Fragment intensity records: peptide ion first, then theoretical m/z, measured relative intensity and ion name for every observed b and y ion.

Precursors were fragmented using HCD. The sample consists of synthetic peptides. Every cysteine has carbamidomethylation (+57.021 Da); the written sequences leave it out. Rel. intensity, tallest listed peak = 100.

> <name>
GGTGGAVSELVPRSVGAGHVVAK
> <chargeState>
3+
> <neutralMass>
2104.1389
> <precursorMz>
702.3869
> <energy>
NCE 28
mass/charge;INTENSITY;assignment
147.113;7;y1
216.098;15;b3
218.150;3;y2
273.119;4;b4
317.218;5;y3
330.141;3;b5
401.178;9;b6
500.246;7;b7
589.344;33;y12++
638.878;18;y13++
695.420;15;y14++
738.426;5;y8
759.941;21;y15++
803.457;100;y16++
829.405;4;b10
852.991;61;y17++
888.510;22;y18++
917.021;31;y19++
945.531;41;y20++
$$$$

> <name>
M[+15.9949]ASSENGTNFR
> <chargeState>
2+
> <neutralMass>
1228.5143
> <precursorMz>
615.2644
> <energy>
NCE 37
mass/charge;INTENSITY;assignment
175.119;20;y1
219.080;77;b2
306.112;10;b3
322.187;12;y2
419.196;7;y7++
436.230;15;y3
537.278;10;y4
594.299;41;y5
708.342;64;y6
794.299;1;b8
837.385;31;y7
924.417;78;y8
1011.449;100;y9
1082.486;26;y10
$$$$

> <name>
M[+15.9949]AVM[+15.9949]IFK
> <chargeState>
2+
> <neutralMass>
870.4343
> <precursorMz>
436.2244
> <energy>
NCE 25
mass/charge;INTENSITY;assignment
147.113;52;y1
219.080;39;b2
294.181;47;y2
318.148;25;b3
327.188;12;y5++
362.707;14;y6++
407.265;16;y3
465.184;11;b4
554.301;64;y4
578.268;11;b5
653.369;100;y5
724.406;53;y6
$$$$

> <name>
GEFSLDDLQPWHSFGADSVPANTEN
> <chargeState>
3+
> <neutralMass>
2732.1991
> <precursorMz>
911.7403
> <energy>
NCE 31
mass/charge;INTENSITY;assignment
133.061;38;y1
187.071;16;b2
262.103;10;y2
334.140;17;b3
363.151;7;y3
421.172;14;b4
477.194;14;y4
534.256;7;b5
645.284;100;y6
649.283;10;b6
877.394;15;b8
894.405;6;b16++
1005.452;12;b9
$$$$

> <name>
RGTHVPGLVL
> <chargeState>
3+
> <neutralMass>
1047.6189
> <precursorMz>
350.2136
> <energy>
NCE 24
mass/charge;INTENSITY;assignment
132.102;55;y1
226.622;2;b4++
231.170;5;y2
276.156;10;b5++
315.178;1;b3
324.682;4;b6++
353.193;99;b7++
409.735;100;b8++
452.236;11;b4
459.269;10;b9++
551.305;80;b5
705.379;13;b7
818.463;32;b8
$$$$

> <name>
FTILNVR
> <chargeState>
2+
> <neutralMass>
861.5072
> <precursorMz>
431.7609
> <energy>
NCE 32
mass/charge;INTENSITY;assignment
175.119;12;y1
249.123;17;b2
251.161;1;y4++
274.187;4;y2
307.703;1;y5++
362.207;1;b3
388.230;24;y3
501.314;77;y4
614.398;100;y5
715.446;44;y6
$$$$

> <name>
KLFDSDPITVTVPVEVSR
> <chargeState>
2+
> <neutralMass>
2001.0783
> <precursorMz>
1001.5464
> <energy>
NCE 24
mass/charge;INTENSITY;assignment
175.119;5;y1
242.186;2;b2
262.151;5;y2
361.219;5;y3
389.255;4;b3
490.262;4;y4
504.282;26;b4
591.314;7;b5
686.383;65;y6
706.341;100;b6
749.909;2;y14++
785.452;11;y7
880.957;5;y16++
886.499;38;y8
916.477;10;b8
937.499;6;y17++
985.568;15;y9
1017.525;7;b9
1086.615;19;y10
1116.594;14;b10
1199.699;4;y11
1217.641;3;b11
1296.752;73;y12
1316.710;18;b12
1411.779;5;y13
1498.811;5;y14
$$$$

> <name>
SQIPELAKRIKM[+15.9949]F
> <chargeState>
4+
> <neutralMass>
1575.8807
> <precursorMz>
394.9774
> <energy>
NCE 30
mass/charge;INTENSITY;assignment
166.086;8;y1
216.098;42;b2
313.122;7;y2
329.182;7;b3
341.544;4;y8+++
416.909;100;y10+++
419.752;5;y6++
426.235;2;b4
441.217;2;y3
454.604;2;y11+++
455.271;20;y7++
511.813;25;y8++
554.301;1;y4
576.334;22;y9++
624.860;66;y10++
838.497;3;y6
909.534;3;y7
1022.618;3;y8
1151.661;1;y9
$$$$

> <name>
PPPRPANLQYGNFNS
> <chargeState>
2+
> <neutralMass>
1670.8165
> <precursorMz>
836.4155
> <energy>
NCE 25
mass/charge;INTENSITY;assignment
195.113;8;b2
220.093;12;y2
367.161;9;y3
448.267;13;b4
481.204;3;y4
486.275;6;b9++
538.226;5;y5
567.806;6;b10++
616.357;4;b6
653.339;39;b12++
701.289;13;y6
726.873;42;b13++
730.399;8;b7
739.363;21;y13++
783.894;65;b14++
787.889;100;y14++
829.348;5;y7
843.484;14;b8
942.432;2;y8
971.542;32;b9
1134.605;20;b10
1191.627;9;b11
1224.564;5;y11
1305.670;14;b12
1452.738;5;b13
1477.718;20;y13
1574.771;8;y14
$$$$

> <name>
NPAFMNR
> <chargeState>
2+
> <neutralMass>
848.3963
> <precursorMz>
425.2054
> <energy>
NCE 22
mass/charge;INTENSITY;assignment
175.119;6;y1
212.103;32;b2
283.140;17;b3
289.162;30;y2
319.658;3;y5++
368.184;100;y6++
420.202;44;y3
430.208;2;b4
567.271;77;y4
638.308;51;y5
735.361;7;y6
$$$$

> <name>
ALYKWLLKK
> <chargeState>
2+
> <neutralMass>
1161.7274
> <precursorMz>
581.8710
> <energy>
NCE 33
mass/charge;INTENSITY;assignment
147.113;72;y1
185.128;42;b2
275.208;45;y2
348.192;10;b3
388.292;29;y3
408.279;12;y6++
476.287;11;b4
489.810;59;y7++
501.376;29;y4
546.352;29;y8++
662.366;22;b5
687.455;100;y5
775.450;45;b6
815.550;65;y6
888.534;36;b7
978.614;94;y7
1016.629;6;b8
1091.698;6;y8
$$$$